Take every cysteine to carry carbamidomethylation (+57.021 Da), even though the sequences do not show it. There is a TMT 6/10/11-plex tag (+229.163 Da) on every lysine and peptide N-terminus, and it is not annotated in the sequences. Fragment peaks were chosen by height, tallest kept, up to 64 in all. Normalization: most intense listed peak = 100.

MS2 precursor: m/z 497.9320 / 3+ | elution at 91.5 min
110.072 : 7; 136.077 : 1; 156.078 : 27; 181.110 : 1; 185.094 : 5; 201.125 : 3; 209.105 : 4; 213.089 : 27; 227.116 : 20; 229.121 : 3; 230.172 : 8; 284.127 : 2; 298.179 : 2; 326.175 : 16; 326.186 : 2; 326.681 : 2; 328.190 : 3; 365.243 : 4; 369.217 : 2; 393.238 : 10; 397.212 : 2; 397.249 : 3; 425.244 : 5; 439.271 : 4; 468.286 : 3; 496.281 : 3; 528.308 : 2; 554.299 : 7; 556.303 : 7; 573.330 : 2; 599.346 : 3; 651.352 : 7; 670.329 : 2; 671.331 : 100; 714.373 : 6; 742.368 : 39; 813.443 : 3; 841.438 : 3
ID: YYDAVPDIVAH (confidence 99%)
Modifications: only the fixed ones | Chemical formula: C67[13C]4H103N14[15N]O20 | Calculated monoisotopic mass: 1490.7608 Da | Cleavages seen: 10 of 10 | Protein's organism: Desulfitobacterium hafniense | Precursor neutral mass: 1490.774 Da | Termini: one end was not made by the enzyme | Order not shown by the fragments: none
Ions assigned: 110.072 imm. H | 136.077 imm. Y | 156.078 y1+ | 185.094 int(PD-CO) | 201.125 int(DI-CO) | 209.105 y2-H2O+ | 213.089 int(PD) | 227.116 y2+ | 229.121 int(DI) | 230.172 cleaved tag | 326.175 int(PDI) | 326.186 y3+ | 328.190 int(DIV) | 365.243 a1+ | 393.238 b1+ | 425.244 int(VPDI) | 439.271 y4+ | 496.281 int(PDIVA) | 528.308 a2+ | 554.299 y5+ | 556.303 b2+ | 651.352 y6+ | 671.331 b3+ | 714.373 a4+ | 742.368 b4+ | 813.443 a5+ | 841.438 b5+

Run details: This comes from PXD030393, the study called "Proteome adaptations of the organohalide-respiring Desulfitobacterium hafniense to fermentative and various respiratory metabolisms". The sample was prepared from Desulfitobacterium hafniense DCB-2. Recorded for this sample: strain: DCB-2; material: cells; extract: OFF-Gel peptide fraction; fraction: 01. Peptides were generated by digestion with trypsin. For these measurements the instrument was Orbitrap Fusion Lumos and fragmentation was done by HCD.